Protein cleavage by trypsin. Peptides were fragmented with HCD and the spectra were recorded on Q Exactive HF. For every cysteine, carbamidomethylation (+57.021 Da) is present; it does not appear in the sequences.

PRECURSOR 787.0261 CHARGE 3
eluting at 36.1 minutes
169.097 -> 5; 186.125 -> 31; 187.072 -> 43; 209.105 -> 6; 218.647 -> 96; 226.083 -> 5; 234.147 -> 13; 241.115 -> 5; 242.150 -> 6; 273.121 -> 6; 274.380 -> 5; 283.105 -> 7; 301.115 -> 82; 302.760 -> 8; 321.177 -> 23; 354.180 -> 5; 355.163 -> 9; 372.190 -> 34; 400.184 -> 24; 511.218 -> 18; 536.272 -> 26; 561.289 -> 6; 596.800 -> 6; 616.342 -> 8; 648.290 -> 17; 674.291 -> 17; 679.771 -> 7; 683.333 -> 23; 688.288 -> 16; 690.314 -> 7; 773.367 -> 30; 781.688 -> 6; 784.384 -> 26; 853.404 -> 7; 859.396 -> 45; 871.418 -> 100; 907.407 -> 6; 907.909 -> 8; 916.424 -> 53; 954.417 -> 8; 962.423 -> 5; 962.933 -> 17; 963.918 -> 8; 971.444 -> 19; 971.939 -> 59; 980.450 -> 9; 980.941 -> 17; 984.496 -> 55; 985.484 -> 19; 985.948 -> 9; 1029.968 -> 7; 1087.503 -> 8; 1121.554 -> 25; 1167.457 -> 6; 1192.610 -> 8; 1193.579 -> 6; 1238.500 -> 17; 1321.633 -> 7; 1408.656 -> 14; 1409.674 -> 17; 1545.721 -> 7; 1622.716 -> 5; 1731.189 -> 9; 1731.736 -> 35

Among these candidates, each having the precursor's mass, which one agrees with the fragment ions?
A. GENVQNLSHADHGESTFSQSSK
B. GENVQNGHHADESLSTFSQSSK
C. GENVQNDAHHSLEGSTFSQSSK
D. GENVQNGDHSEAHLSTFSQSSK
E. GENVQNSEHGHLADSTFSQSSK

D

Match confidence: 99%
Peak labels: 187.072 = b2; 209.105 = internal AH; 234.147 = y2; 273.121 = a3; 283.105 = b3-H2O; 301.115 = b3; 321.177 = y3; 372.190 = a4; 400.184 = b4; 511.218 = b5-NH3; 536.272 = y5; 561.289 = y10^2+; 596.800 = y11^2+; 679.771 = b13-NH3^2+; 683.333 = y6; 688.288 = b13^2+; 773.367 = y14^2+; 784.384 = y7; 853.404 = y8-H2O; 859.396 = y16^2+; 871.418 = y8; 907.407 = y17-H2O^2+; 907.909 = y17-NH3^2+; 916.424 = y17^2+; 971.444 = y18-H2O^2+; 971.939 = y18-NH3^2+; 980.450 = y18^2+; 984.496 = y9; 1029.968 = y19^2+; 1121.554 = y10; 1167.457 = b11; 1192.610 = y11; 1238.500 = b12; 1321.633 = y12; 1408.656 = y13; 1545.721 = y14